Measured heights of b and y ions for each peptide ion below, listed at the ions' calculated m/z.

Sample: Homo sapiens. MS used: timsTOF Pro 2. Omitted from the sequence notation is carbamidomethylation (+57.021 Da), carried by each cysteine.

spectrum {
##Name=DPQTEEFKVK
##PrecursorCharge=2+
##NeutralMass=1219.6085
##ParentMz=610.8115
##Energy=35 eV
341.146 = 60 (b3)
374.276 = 47 (y3)
442.193 = 65 (b4)
521.345 = 85 (y4)
650.387 = 18 (y5)
700.278 = 41 (b6)
779.430 = 66 (y6)
847.347 = 53 (b7)
880.477 = 100 (y7)
975.442 = 16 (b8)
1008.536 = 35 (y8)
1074.510 = 46 (b9)
}

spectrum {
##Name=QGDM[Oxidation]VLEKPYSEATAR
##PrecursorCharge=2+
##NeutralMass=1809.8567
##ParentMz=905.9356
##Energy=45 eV
634.315 = 98 (y6)
660.302 = 76 (b6)
789.345 = 47 (b7)
797.379 = 62 (y7)
894.432 = 38 (y8)
917.440 = 22 (b8)
1022.527 = 100 (y9)
1151.569 = 25 (y10)
1264.653 = 62 (y11)
}

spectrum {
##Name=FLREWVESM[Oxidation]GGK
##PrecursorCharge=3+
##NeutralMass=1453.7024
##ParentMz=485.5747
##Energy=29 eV
261.156 = 65 (y3)
408.191 = 54 (y4)
417.261 = 73 (b3)
495.223 = 87 (y5)
546.303 = 100 (b4)
597.782 = 87 (y10^2)
597.784 = 96 (b9^2)
624.266 = 87 (y6)
626.295 = 25 (b10^2)
654.324 = 70 (y11^2)
723.334 = 44 (y7)
732.383 = 64 (b5)
831.451 = 50 (b6)
960.494 = 79 (b7)
}

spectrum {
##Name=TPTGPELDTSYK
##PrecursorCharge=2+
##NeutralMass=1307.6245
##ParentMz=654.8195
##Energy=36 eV
300.155 = 41 (b3)
310.176 = 40 (y2)
397.208 = 35 (y3)
498.256 = 36 (y4)
583.272 = 35 (b6)
613.283 = 38 (y5)
726.367 = 35 (y6)
855.409 = 27 (y7)
952.462 = 17 (y8)
1009.484 = 35 (y9)
1110.531 = 100 (y10)
}

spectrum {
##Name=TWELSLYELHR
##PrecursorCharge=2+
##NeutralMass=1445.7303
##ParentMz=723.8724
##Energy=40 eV
288.134 = 65 (b2)
312.178 = 100 (y2)
417.177 = 54 (b3)
554.305 = 48 (y4)
617.293 = 30 (b5)
717.368 = 7 (y5)
830.452 = 38 (y6)
917.484 = 54 (y7)
1022.483 = 8 (b8)
1030.568 = 15 (y8)
1159.611 = 32 (y9)
}

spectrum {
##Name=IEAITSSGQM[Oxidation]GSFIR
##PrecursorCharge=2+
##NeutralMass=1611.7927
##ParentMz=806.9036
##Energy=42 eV
243.134 = 48 (b2)
314.171 = 78 (b3)
528.303 = 64 (b5)
615.335 = 38 (b6)
702.367 = 100 (b7)
726.360 = 100 (y6)
854.419 = 54 (y7)
911.440 = 59 (y8)
998.472 = 22 (y9)
1085.504 = 19 (y10)
1186.552 = 53 (y11)
1299.636 = 11 (y12)
1438.688 = 34 (b14)
}

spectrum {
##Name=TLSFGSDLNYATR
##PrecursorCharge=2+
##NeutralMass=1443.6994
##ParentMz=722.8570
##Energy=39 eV
215.139 = 60 (b2)
302.171 = 48 (b3)
347.204 = 42 (y3)
506.261 = 33 (b5)
510.267 = 37 (y4)
624.310 = 6 (y5)
737.394 = 38 (y6)
852.421 = 44 (y7)
939.453 = 21 (y8)
996.474 = 100 (y9)
1143.543 = 72 (y10)
1230.575 = 75 (y11)
}

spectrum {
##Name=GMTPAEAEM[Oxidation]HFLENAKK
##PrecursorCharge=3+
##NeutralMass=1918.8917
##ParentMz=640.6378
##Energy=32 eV
290.117 = 19 (b3)
493.775 = 40 (y8^2)
567.292 = 68 (y9^2)
589.330 = 46 (y5)
667.332 = 56 (y11^2)
702.414 = 49 (y6)
767.372 = 85 (y13^2)
815.898 = 100 (y14^2)
849.483 = 47 (y7)
866.422 = 71 (y15^2)
986.542 = 9 (y8)
}

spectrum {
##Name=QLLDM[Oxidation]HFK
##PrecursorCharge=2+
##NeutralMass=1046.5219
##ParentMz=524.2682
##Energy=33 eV
242.150 = 32 (b2)
294.181 = 31 (y2)
431.240 = 51 (y3)
578.276 = 92 (y4)
693.302 = 45 (y5)
806.387 = 100 (y6)
901.424 = 42 (b7)
919.471 = 34 (y7)
}

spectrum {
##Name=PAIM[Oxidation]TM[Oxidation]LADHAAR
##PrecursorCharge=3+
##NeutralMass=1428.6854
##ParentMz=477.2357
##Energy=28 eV
282.181 = 54 (b3)
429.217 = 93 (b4)
454.252 = 74 (y4)
530.264 = 38 (b5)
569.279 = 98 (y5)
574.763 = 77 (y10^2)
631.305 = 74 (y11^2)
640.316 = 100 (y6)
666.824 = 74 (y12^2)
677.300 = 53 (b6)
753.400 = 59 (y7)
790.384 = 34 (b7)
900.436 = 37 (y8)
1001.483 = 60 (y9)
}